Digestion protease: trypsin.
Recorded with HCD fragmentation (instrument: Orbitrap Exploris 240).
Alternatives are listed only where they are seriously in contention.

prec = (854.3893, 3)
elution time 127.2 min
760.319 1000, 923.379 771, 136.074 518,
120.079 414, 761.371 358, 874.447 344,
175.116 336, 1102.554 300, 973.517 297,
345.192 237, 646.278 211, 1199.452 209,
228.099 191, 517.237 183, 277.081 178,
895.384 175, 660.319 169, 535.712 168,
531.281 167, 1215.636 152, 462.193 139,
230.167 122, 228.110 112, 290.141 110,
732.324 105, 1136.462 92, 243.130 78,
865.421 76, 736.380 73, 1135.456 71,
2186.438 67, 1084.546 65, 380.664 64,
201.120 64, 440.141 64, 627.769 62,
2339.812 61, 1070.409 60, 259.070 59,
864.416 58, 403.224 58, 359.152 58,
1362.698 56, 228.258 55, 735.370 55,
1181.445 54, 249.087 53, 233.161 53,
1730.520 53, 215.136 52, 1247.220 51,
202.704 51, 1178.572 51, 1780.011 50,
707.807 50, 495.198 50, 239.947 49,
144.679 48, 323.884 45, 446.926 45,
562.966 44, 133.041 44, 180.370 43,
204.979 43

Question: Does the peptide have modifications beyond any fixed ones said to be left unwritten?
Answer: Yes, the peptide carries a TMT 6/10/11-plex tag on the N-terminus, deamidation on N1 and oxidation on M7.

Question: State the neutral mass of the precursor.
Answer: Using (m/z − 1.00728) × 3, the mass is 2560.146 Da.

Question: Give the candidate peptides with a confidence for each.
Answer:
- (+229.16)-N(+0.98)GDENYM(+15.99)EFLEVLTEQLDR: 0.99

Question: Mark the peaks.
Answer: [(760.319, "b5"), (923.379, "b6"), (136.074, "immonium Y"), (120.079, "immonium F"), (761.371, "y6"), (874.447, "y7"), (175.116, "y1"), (1102.554, "y9"), (973.517, "y8"), (345.192, "b1"), (646.278, "b4"), (1199.452, "b8"), (517.237, "b3"), (277.081, "internal M(+15.99)E"), (895.384, "a6"), (660.319, "y5"), (531.281, "y4"), (1215.636, "y10"), (230.167, "cleaved tag"), (290.141, "y2"), (732.324, "a5"), (1136.462, "b8-CH4SO isotope"), (243.130, "internal LE"), (1135.456, "b8-CH4SO"), (1084.546, "y9-H2O"), (440.141, "internal YM(+15.99)E"), (1070.409, "b7"), (259.070, "internal M(+15.99)E-H2O"), (403.224, "y3"), (359.152, "internal TEQ"), (1362.698, "y11"), (1181.445, "b8-H2O"), (249.087, "internal M(+15.99)E-CO"), (215.136, "internal LT")]